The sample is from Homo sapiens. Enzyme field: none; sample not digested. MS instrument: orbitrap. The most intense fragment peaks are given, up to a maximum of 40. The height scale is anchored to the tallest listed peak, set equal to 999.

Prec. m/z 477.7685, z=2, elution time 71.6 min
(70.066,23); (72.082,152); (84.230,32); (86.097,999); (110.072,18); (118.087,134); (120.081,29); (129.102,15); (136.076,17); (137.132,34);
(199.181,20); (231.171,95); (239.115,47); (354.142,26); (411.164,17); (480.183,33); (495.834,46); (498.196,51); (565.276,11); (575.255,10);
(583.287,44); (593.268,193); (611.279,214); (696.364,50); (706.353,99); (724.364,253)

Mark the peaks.
immonium V 72.082, immonium L/I 86.097, immonium H 110.072, y1 118.087, y2 231.171, b2 239.115, b3 354.142, b4 411.164, b5-18 480.183, b5 498.196, a6 583.287, b6-18 593.268, b6 611.279, b7-18 706.353, b7 724.364

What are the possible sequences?
THDGSILIV
Reliability: 0.99

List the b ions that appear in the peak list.
b2, b3, b4, b5, b6 and b7.

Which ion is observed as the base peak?
The signal at m/z 86.097 is annotated immonium L/I: the immonium ion of leucine or isoleucine.